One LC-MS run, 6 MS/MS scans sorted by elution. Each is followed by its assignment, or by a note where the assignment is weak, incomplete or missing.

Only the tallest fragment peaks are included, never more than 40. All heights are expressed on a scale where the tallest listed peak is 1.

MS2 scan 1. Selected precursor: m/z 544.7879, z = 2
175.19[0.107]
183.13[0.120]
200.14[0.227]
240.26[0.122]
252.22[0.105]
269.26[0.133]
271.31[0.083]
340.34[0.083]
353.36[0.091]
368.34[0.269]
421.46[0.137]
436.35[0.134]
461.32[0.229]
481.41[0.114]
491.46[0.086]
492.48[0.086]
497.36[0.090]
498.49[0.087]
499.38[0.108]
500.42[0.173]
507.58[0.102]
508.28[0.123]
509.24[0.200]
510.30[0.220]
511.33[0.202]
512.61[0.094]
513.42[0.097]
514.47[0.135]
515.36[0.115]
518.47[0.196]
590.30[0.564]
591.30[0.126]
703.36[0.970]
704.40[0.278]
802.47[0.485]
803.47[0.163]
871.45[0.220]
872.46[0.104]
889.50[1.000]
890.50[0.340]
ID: AQSVLENTAR
ID confidence: 0.99
Error: -0.9 ppm
Bond coverage: 7 of 9
Assignments:
175.19[0.107] = y1+
183.13[0.120] = b2-NH3+
200.14[0.227] = b2+
240.26[0.122] = ?
252.22[0.105] = ?
269.26[0.133] = ?
271.31[0.083] = ?
340.34[0.083] = ?
353.36[0.091] = ?
368.34[0.269] = ?
421.46[0.137] = ?
436.35[0.134] = ?
461.32[0.229] = y4+
481.41[0.114] = ?
491.46[0.086] = ?
492.48[0.086] = ?
497.36[0.090] = ?
498.49[0.087] = ?
499.38[0.108] = b5+
500.42[0.173] = ?
507.58[0.102] = ?
508.28[0.123] = ?
509.24[0.200] = y9++
510.30[0.220] = ?
511.33[0.202] = ?
512.61[0.094] = ?
513.42[0.097] = ?
514.47[0.135] = ?
515.36[0.115] = ?
518.47[0.196] = ?
590.30[0.564] = y5+
591.30[0.126] = y5+ 13C
703.36[0.970] = y6+
704.40[0.278] = y6+ 13C
802.47[0.485] = y7+
803.47[0.163] = y7+ 13C
871.45[0.220] = y8-H2O+
872.46[0.104] = ?
889.50[1.000] = y8+
890.50[0.340] = y8+ 13C

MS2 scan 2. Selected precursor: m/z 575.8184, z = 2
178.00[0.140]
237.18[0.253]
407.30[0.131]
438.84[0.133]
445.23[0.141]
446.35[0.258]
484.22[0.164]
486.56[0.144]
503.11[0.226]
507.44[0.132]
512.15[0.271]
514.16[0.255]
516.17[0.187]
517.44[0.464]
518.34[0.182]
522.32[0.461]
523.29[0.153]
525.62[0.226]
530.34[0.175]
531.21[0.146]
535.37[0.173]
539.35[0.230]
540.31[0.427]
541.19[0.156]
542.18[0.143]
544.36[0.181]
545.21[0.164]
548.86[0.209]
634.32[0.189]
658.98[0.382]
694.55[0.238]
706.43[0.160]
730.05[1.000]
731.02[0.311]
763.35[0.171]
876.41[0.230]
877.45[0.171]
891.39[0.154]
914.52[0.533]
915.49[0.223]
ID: HVAHFGLELK
ID confidence: 0.95
Error: -6.3 ppm
Bond coverage: 4 of 9
Assignments:
178.00[0.140] = ?
237.18[0.253] = b2+
407.30[0.131] = ?
438.84[0.133] = ?
445.23[0.141] = b4+
446.35[0.258] = ?
484.22[0.164] = y4-H2O+
486.56[0.144] = ?
503.11[0.226] = ?
507.44[0.132] = y9++
512.15[0.271] = ?
514.16[0.255] = ?
516.17[0.187] = ?
517.44[0.464] = ?
518.34[0.182] = ?
522.32[0.461] = ?
523.29[0.153] = ?
525.62[0.226] = ?
530.34[0.175] = ?
531.21[0.146] = ?
535.37[0.173] = ?
539.35[0.230] = ?
540.31[0.427] = ?
541.19[0.156] = ?
542.18[0.143] = ?
544.36[0.181] = ?
545.21[0.164] = ?
548.86[0.209] = ?
634.32[0.189] = ?
658.98[0.382] = ?
694.55[0.238] = ?
706.43[0.160] = y6+
730.05[1.000] = ?
731.02[0.311] = ?
763.35[0.171] = ?
876.41[0.230] = ?
877.45[0.171] = ?
891.39[0.154] = b8+
914.52[0.533] = y8+
915.49[0.223] = y8+ 13C

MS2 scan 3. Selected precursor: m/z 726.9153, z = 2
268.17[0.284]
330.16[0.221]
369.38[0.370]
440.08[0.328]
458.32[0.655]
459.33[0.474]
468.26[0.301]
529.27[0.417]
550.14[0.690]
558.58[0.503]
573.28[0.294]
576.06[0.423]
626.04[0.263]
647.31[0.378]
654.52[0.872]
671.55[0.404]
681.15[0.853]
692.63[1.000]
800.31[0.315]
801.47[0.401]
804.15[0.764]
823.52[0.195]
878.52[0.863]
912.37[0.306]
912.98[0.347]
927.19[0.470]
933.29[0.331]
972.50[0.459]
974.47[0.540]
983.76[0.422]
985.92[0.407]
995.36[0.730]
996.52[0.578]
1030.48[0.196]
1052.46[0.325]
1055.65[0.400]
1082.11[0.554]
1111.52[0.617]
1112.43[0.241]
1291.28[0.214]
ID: EVLGAALELVPDVK
ID confidence: 0.90
Error: -5.2 ppm
Bond coverage: 5 of 13
Assignments:
268.17[0.284] = ?
330.16[0.221] = ?
369.38[0.370] = ?
440.08[0.328] = ?
458.32[0.655] = y4+
459.33[0.474] = ?
468.26[0.301] = ?
529.27[0.417] = ?
550.14[0.690] = ?
558.58[0.503] = ?
573.28[0.294] = ?
576.06[0.423] = ?
626.04[0.263] = ?
647.31[0.378] = ?
654.52[0.872] = b7+
671.55[0.404] = ?
681.15[0.853] = ?
692.63[1.000] = ?
800.31[0.315] = ?
801.47[0.401] = ?
804.15[0.764] = ?
823.52[0.195] = ?
878.52[0.863] = b9-H2O+
912.37[0.306] = y8+
912.98[0.347] = ?
927.19[0.470] = ?
933.29[0.331] = ?
972.50[0.459] = ?
974.47[0.540] = ?
983.76[0.422] = y9+
985.92[0.407] = ?
995.36[0.730] = ?
996.52[0.578] = ?
1030.48[0.196] = ?
1052.46[0.325] = ?
1055.65[0.400] = ?
1082.11[0.554] = ?
1111.52[0.617] = y11+
1112.43[0.241] = y11+ 13C
1291.28[0.214] = ?

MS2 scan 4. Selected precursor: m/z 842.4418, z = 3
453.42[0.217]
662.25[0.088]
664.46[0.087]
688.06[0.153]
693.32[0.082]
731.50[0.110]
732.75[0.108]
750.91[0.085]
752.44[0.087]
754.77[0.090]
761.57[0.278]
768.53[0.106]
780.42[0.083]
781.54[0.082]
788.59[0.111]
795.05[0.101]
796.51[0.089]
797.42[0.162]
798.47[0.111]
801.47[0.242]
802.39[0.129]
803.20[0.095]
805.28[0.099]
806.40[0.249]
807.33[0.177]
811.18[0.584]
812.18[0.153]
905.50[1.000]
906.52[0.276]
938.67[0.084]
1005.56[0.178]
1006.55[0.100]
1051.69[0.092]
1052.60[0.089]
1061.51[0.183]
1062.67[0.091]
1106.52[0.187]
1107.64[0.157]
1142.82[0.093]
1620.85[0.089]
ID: LQPDSFIFIGQGAFVPPGEGPVPR
ID confidence: 0.60
Could also be: other - 0.40
Assignments:
453.42[0.217] = y9++
662.25[0.088] = ?
664.46[0.087] = ?
688.06[0.153] = b13++
693.32[0.082] = y7-H2O+
731.50[0.110] = ?
732.75[0.108] = ?
750.91[0.085] = ?
752.44[0.087] = b14-H2O++
754.77[0.090] = ?
761.57[0.278] = b14++
768.53[0.106] = ?
780.42[0.083] = y16-H2O++
781.54[0.082] = ?
788.59[0.111] = ?
795.05[0.101] = ?
796.51[0.089] = ?
797.42[0.162] = ?
798.47[0.111] = ?
801.47[0.242] = b7+
802.39[0.129] = b7+ 13C
803.20[0.095] = ?
805.28[0.099] = ?
806.40[0.249] = ?
807.33[0.177] = ?
811.18[0.584] = b15++
812.18[0.153] = ?
905.50[1.000] = y9+
906.52[0.276] = y9+ 13C
938.67[0.084] = ?
1005.56[0.178] = ?
1006.55[0.100] = ?
1051.69[0.092] = ?
1052.60[0.089] = ?
1061.51[0.183] = b9+
1062.67[0.091] = b9+ 13C
1106.52[0.187] = ?
1107.64[0.157] = ?
1142.82[0.093] = y22++
1620.85[0.089] = b15+

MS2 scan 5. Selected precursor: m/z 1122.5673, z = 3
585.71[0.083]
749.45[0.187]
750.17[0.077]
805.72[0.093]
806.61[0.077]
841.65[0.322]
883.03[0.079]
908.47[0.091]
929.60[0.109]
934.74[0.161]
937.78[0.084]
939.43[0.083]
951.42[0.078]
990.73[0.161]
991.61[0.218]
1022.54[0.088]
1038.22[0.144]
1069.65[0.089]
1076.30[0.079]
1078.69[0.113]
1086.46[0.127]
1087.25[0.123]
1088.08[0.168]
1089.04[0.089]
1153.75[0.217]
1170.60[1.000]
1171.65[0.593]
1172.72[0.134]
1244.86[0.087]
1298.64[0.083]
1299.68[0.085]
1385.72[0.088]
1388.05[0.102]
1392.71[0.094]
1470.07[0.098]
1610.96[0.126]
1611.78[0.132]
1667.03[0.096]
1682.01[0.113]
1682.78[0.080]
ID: LSSLGQGGSPQDVAEAIAWLSQPGSGSVNGQVLR
ID confidence: 0.60
Could also be: other - 0.40
Assignments:
585.71[0.083] = ?
749.45[0.187] = ?
750.17[0.077] = y15++
805.72[0.093] = ?
806.61[0.077] = ?
841.65[0.322] = b18++
883.03[0.079] = ?
908.47[0.091] = ?
929.60[0.109] = y9+
934.74[0.161] = b19++
937.78[0.084] = ?
939.43[0.083] = ?
951.42[0.078] = ?
990.73[0.161] = ?
991.61[0.218] = ?
1022.54[0.088] = ?
1038.22[0.144] = ?
1069.65[0.089] = ?
1076.30[0.079] = ?
1078.69[0.113] = ?
1086.46[0.127] = ?
1087.25[0.123] = ?
1088.08[0.168] = ?
1089.04[0.089] = ?
1153.75[0.217] = y12-NH3+
1170.60[1.000] = y12+
1171.65[0.593] = y12+ 13C
1172.72[0.134] = ?
1244.86[0.087] = ?
1298.64[0.083] = y13+
1299.68[0.085] = y13+ 13C
1385.72[0.088] = y14+
1388.05[0.102] = ?
1392.71[0.094] = ?
1470.07[0.098] = ?
1610.96[0.126] = b17+
1611.78[0.132] = b17+ 13C
1667.03[0.096] = y16-H2O+
1682.01[0.113] = b18+
1682.78[0.080] = ?

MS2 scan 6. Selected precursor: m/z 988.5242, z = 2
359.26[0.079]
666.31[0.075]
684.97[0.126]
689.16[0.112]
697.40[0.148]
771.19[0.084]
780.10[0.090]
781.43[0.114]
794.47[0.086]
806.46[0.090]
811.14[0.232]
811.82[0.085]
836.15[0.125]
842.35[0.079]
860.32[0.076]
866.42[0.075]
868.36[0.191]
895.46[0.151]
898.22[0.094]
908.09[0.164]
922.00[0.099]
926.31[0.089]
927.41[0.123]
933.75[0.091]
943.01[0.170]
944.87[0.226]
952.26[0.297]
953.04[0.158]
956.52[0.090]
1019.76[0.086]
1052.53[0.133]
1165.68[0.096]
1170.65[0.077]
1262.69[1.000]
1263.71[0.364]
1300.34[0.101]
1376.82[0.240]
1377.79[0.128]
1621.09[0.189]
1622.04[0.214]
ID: GALNPFNPLASLDIATSFK
ID confidence: 0.90
Error: -3.9 ppm
Bond coverage: 8 of 18
Assignments:
359.26[0.079] = ?
666.31[0.075] = y6+
684.97[0.126] = ?
689.16[0.112] = y13++
697.40[0.148] = b7-NH3+
771.19[0.084] = ?
780.10[0.090] = ?
781.43[0.114] = y7+
794.47[0.086] = b8-NH3+
806.46[0.090] = ?
811.14[0.232] = y15++ or b8+
811.82[0.085] = ?
836.15[0.125] = ?
842.35[0.079] = ?
860.32[0.076] = ?
866.42[0.075] = ?
868.36[0.191] = y16++
895.46[0.151] = ?
898.22[0.094] = ?
908.09[0.164] = ?
922.00[0.099] = ?
926.31[0.089] = ?
927.41[0.123] = ?
933.75[0.091] = ?
943.01[0.170] = ?
944.87[0.226] = ?
952.26[0.297] = ?
953.04[0.158] = ?
956.52[0.090] = ?
1019.76[0.086] = ?
1052.53[0.133] = y10+
1165.68[0.096] = y11+
1170.65[0.077] = ?
1262.69[1.000] = y12+
1263.71[0.364] = y12+ 13C
1300.34[0.101] = ?
1376.82[0.240] = y13+
1377.79[0.128] = y13+ 13C
1621.09[0.189] = y15+
1622.04[0.214] = y15+ 13C

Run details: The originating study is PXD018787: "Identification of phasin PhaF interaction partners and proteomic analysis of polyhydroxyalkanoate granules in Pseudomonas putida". The sample originates from Pseudomonas putida KT2440. Protease for the digest: trypsin. Spectra were recorded on LTQ Orbitrap Velos using CID fragmentation. MS2 resolution: low (0.5 m/z tolerance).